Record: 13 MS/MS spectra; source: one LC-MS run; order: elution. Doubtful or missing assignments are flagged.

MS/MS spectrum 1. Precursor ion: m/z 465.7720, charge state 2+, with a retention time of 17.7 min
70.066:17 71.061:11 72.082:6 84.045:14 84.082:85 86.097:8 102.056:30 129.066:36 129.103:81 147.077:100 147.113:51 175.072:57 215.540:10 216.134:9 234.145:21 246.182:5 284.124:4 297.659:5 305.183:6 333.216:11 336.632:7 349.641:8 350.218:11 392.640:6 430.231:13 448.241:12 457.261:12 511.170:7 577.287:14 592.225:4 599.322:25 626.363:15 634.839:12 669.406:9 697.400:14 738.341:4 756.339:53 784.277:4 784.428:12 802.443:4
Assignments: 84.08 -> imm. K-NH3, 129.10 -> y(1)-H2O, 147.11 -> y(1), 102.06 -> imm. E, 234.15 -> y(2), 626.36 -> b(5), 84.05 -> imm. E-H2O, 697.40 -> b(6), 784.43 -> b(7), 457.26 -> precursor-NH3²⁺, 669.41 -> a(6), 216.13 -> y(2)-H2O, 86.10 -> imm. L/I, 72.08 -> imm. V, 305.18 -> y(3)
Candidate sequences:
* RVLEQASK 0.60

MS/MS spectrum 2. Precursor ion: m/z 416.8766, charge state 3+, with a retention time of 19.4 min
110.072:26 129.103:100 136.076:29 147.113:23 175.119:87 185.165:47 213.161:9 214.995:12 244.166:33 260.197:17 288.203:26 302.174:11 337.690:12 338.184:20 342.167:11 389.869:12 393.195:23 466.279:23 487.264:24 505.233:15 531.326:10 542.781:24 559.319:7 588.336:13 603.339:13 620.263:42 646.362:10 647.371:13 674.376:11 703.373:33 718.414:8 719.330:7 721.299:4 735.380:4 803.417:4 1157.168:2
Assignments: 175.12 -> y(1), 136.08 -> imm. Y, 110.07 -> imm. H, 487.26 -> y(8)²⁺, 542.78 -> y(9)-NH3²⁺, 466.28 -> y(3), 338.18 -> y(2), 603.34 -> y(4), 337.69 -> y(5)²⁺, 302.17 -> y(4)²⁺, 674.38 -> y(5), 803.42 -> y(6)
Candidate sequences:
* M(ox)QGLEAHKYR 0.99
Modifications: oxidation on M1
Explained intensity: 37%
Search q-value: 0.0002
Residues the ladder does not order: M1-Q2, G3-L4

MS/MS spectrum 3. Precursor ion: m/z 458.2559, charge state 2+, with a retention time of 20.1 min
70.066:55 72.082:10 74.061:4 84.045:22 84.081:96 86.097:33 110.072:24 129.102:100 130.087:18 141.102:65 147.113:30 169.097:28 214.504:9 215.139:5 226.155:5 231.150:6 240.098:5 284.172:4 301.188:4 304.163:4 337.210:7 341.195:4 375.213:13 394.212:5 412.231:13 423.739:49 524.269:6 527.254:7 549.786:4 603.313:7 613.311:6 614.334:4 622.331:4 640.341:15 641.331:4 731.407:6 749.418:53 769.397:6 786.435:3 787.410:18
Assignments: 129.10 -> y(1)-H2O, 84.08 -> imm. K-NH3, 86.10 -> imm. L/I, 147.11 -> y(1), 110.07 -> imm. H, 130.09 -> y(1)-NH3, 787.41 -> y(7), 640.34 -> y(6), 412.23 -> y(4), 527.25 -> y(5), 769.40 -> b(7), 394.21 -> y(7)²⁺, 284.17 -> y(2), 614.33 -> b(6)-H2O, 622.33 -> y(6)-H2O, 341.20 -> y(3)
Candidate sequences:
* KFLDAGHK 0.99
Modifications: none
Explained intensity: 50%
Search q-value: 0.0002
Residues the ladder does not order: none

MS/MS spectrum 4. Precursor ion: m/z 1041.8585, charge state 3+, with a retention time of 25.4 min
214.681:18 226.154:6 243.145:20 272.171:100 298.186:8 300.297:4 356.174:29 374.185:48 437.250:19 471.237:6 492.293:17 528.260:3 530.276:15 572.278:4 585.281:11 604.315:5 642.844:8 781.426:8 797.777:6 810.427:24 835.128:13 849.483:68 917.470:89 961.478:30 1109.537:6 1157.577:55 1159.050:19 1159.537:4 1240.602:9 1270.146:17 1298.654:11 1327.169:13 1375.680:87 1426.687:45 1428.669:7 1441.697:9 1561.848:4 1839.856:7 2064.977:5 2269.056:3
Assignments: 272.17 -> y(2), 1375.68 -> y(30)²⁺, 1157.58 -> y(25)²⁺, 374.19 -> b(4), 1426.69 -> b(32)²⁺, 356.17 -> b(4)-H2O, 810.43 -> b(9), 243.15 -> b(3), 437.25 -> internal PGGPK, 1270.15 -> y(27)²⁺, 530.28 -> y(10)²⁺, 1327.17 -> y(29)²⁺, 1298.65 -> y(28)²⁺, 585.28 -> b(7), 642.84 -> y(12)²⁺, 471.24 -> b(5), 226.15 -> internal PK, 572.28 -> y(6), 528.26 -> b(6)
Candidate sequences:
* GGKMPGGPKPGGGPGMGAPGGHPKPPHRGGGEPR 0.90
Modifications: none
Explained intensity: 61%
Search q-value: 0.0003
Residues the ladder does not order: G1-K3, P8-K9, P10-H22, P23-K24, P25-R28, G29-E32, P33-R34

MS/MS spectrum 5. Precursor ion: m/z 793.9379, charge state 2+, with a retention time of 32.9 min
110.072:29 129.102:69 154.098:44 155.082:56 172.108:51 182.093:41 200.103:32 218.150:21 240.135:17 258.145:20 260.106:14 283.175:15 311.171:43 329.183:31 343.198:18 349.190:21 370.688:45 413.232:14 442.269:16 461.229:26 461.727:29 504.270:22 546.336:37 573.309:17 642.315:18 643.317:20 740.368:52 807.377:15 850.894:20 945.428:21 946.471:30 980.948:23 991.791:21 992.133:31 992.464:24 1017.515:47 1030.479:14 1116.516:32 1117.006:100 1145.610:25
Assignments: 129.10 -> y(1)-H2O, 1017.52 -> y(10), 311.17 -> b(4)-H2O, 329.18 -> b(4), 946.47 -> y(9), 1145.61 -> y(11), 218.15 -> y(2), 349.19 -> y(3), 258.15 -> b(3), 240.14 -> b(3)-H2O, 573.31 -> y(11)²⁺, 442.27 -> b(5)
Candidate sequences:
* AVSALKANGVQAQMAK 0.90
Modifications: none
Explained intensity: 29%
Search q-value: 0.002
Residues the ladder does not order: A1-S3, N8-Q13, A15-K16

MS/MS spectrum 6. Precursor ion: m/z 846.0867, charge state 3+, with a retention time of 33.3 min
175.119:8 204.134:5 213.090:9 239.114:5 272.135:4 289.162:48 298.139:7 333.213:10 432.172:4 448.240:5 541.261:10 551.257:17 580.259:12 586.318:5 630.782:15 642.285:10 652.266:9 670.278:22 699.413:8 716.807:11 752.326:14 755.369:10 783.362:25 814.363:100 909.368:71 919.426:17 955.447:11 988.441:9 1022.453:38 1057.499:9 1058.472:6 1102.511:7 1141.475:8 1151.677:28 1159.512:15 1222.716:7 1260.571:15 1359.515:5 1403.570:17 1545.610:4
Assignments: 919.43 -> y(19)²⁺, 955.45 -> y(11), 1102.51 -> y(12), 204.13 -> y(2), 586.32 -> b(5)
Candidate sequences:
* KEEAKLPQQSHSAFGAASSSSGFGK 0.90
Modifications: none
Explained intensity: 7%
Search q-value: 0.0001
Residues the ladder does not order: K1-K5, P7-A13, G15-F23, G24-K25

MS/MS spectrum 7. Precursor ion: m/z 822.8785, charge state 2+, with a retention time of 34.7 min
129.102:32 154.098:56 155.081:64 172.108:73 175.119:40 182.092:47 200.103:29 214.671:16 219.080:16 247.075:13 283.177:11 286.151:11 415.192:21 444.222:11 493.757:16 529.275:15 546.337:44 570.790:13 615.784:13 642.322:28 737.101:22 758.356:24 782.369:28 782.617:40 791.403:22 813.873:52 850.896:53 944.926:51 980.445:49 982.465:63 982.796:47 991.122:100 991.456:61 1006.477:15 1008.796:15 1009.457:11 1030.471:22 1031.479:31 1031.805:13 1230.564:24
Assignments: 813.87 -> precursor-H2O²⁺, 175.12 -> y(1), 1230.56 -> y(11), 758.36 -> y(13)²⁺, 415.19 -> b(3), 615.78 -> y(11)²⁺, 286.15 -> b(2)
Candidate sequences:
* EREPPAMGNEEVMR 0.90
Modifications: none
Explained intensity: 14%
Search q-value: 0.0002
Residues the ladder does not order: P4-M13

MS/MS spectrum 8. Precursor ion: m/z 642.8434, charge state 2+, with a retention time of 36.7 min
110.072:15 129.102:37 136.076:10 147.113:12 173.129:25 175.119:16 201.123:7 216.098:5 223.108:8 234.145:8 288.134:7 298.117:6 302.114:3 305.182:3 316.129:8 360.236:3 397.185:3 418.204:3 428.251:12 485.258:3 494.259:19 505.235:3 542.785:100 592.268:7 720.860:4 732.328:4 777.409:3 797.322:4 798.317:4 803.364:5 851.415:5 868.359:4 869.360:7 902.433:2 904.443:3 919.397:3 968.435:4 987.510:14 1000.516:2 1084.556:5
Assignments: 542.79 -> y(10)²⁺, 129.10 -> y(1)-H2O, 173.13 -> a(2), 494.26 -> y(9)²⁺, 987.51 -> y(9), 147.11 -> y(1), 234.15 -> y(2), 201.12 -> b(2), 1084.56 -> y(10), 305.18 -> y(3), 485.26 -> y(9)-H2O²⁺
Candidate sequences:
* ISPPETQNLASK 0.90
Modifications: none
Explained intensity: 58%
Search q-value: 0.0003
Residues the ladder does not order: I1-S2, P4-L9

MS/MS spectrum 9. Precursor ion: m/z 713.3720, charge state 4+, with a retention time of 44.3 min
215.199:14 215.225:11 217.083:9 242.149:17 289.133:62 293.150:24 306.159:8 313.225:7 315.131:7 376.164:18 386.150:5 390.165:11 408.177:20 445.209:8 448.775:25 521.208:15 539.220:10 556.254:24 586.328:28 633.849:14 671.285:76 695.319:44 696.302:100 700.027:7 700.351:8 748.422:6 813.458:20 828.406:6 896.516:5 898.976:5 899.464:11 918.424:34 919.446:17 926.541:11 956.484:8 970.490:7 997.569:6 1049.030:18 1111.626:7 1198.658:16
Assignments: 448.78 -> y(7)²⁺, 1049.03 -> y(19)²⁺, 242.15 -> b(3), 633.85 -> y(11)²⁺, 956.48 -> y(17)²⁺, 748.42 -> y(13)²⁺, 898.98 -> y(16)²⁺
Candidate sequences:
* AGLVAENVGQDTEATKPSADPVIQQRR 0.90
Modifications: none
Explained intensity: 12%
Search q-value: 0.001
Residues the ladder does not order: A1-L3, V4-V8, G9-Q10, T12-A14, T15-K16, P17-D20, P21-R27

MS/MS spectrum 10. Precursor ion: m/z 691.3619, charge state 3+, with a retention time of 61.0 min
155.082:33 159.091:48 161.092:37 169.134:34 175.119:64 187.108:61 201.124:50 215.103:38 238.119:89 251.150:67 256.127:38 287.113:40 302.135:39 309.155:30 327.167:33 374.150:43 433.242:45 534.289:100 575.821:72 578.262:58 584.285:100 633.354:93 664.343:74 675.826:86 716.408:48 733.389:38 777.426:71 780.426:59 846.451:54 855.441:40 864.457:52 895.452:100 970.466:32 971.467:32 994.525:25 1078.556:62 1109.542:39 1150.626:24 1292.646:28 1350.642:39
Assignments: 895.45 -> y(8), 534.29 -> y(5), 633.35 -> y(6), 664.34 -> b(6), 777.43 -> b(7), 1078.56 -> b(10), 780.43 -> y(7), 846.45 -> b(8)-H2O, 864.46 -> b(8), 433.24 -> y(4), 302.14 -> internal SVD, 1109.54 -> y(10), 1292.65 -> b(12), 994.53 -> y(9)
Candidate sequences:
* VLHGQEISVDVDFVTAQSK 0.99
Modifications: none
Explained intensity: 40%
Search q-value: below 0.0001
Residues the ladder does not order: V1-E6, A16-K19

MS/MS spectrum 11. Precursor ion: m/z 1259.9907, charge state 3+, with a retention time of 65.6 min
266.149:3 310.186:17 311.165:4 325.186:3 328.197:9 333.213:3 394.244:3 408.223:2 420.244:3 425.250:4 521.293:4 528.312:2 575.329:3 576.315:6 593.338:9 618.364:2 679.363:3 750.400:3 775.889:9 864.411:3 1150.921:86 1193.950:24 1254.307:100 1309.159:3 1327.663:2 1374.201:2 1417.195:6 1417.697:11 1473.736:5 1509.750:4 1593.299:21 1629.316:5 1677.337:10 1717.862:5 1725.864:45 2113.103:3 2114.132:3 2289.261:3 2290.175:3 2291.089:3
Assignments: 1254.31 -> precursor-NH3³⁺, 1150.92 -> y(37)³⁺, 1725.86 -> y(37)²⁺, 1593.30 -> y(34)²⁺, 310.19 -> b(3)-H2O, 1417.70 -> y(30)²⁺ M+1, 1677.34 -> y(36)²⁺, 775.89 -> y(16)²⁺, 328.20 -> b(3), 593.34 -> b(6), 576.32 -> b(6)-NH3, 1417.20 -> y(30)²⁺, 1629.32 -> b(35)²⁺, 1473.74 -> y(31)²⁺, 311.17 -> b(3)-NH3, 521.29 -> y(5), 425.25 -> b(4), 750.40 -> y(8), 266.15 -> internal PPA, 420.24 -> y(4), 679.36 -> y(7), 1309.16 -> y(28)²⁺, 394.24 -> internal AKPP, 333.21 -> y(3), 575.33 -> b(6)-H2O, 408.22 -> b(4)-NH3
Candidate sequences:
* QAKPPAPAAISESVAAPAALLSADRGLNSGSEASATSSVK 0.90
Modifications: none
Explained intensity: 86%
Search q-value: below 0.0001
Residues the ladder does not order: Q1-K3, P5-A6, P7-A9, S11-E12, S13-D24, R25-E32, S34-A35, S38-K40

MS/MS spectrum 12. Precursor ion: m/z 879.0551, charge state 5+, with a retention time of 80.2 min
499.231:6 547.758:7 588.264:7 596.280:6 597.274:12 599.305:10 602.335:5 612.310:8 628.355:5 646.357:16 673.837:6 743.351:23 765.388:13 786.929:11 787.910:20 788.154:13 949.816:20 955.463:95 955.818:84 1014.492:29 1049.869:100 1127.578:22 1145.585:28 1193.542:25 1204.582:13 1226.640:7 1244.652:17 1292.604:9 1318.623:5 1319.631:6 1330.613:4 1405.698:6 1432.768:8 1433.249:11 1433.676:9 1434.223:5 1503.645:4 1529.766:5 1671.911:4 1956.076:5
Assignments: 1049.87 -> y(28)³⁺, 1014.49 -> b(10)-H2O, 1145.59 -> b(11), 1193.54 -> y(10), 743.35 -> y(6), 1127.58 -> b(11)-H2O, 1244.65 -> b(12), 646.36 -> b(6), 597.27 -> y(10)²⁺, 599.31 -> internal PDSSLV, 1292.60 -> y(11), 612.31 -> y(5), 588.26 -> y(10)-H2O²⁺, 1226.64 -> b(12)-H2O, 1405.70 -> y(12)
Candidate sequences:
* ILGFSQPDSSLVPSVPAVSVHRDEQNLLLVHTPDMPENPR 0.60

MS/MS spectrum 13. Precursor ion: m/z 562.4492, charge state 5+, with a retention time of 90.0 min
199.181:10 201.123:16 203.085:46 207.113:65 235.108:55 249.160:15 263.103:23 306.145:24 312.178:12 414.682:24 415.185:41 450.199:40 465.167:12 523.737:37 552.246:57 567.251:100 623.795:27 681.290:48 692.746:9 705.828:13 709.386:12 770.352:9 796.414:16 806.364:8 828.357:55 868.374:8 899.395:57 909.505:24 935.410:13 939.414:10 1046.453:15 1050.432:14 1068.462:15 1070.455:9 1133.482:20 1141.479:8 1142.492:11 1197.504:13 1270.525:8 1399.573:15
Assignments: 567.25 -> y(9)²⁺, 207.11 -> internal SF-CO, 552.25 -> y(4), 899.40 -> y(7), 235.11 -> internal SF, 828.36 -> y(6), 681.29 -> y(5), 203.09 -> b(2), 415.19 -> y(3), 450.20 -> y(7)²⁺, 523.74 -> y(8)²⁺, 623.80 -> y(10)²⁺, 414.68 -> y(6)²⁺, 306.15 -> internal SFA, 263.10 -> internal FD, 1133.48 -> y(9), 201.12 -> internal LS, 1046.45 -> y(8), 1399.57 -> b(12), 1197.50 -> b(20)²⁺, 312.18 -> y(2), 1070.46 -> b(9), 1270.53 -> b(11), 1141.48 -> b(10)
Candidate sequences:
* AMFDSDFKQAEEYLSFAFEHCHR 0.99
Modifications: none
Explained intensity: 80%
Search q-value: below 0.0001
Residues the ladder does not order: A1-M2, F3-Q9, H22-R23

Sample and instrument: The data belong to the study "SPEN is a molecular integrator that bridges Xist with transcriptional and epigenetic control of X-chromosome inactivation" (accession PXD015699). Origin (species): Mus musculus. Digest: trypsin. Instrument: Q Exactive HF-X; fragmentation: HCD.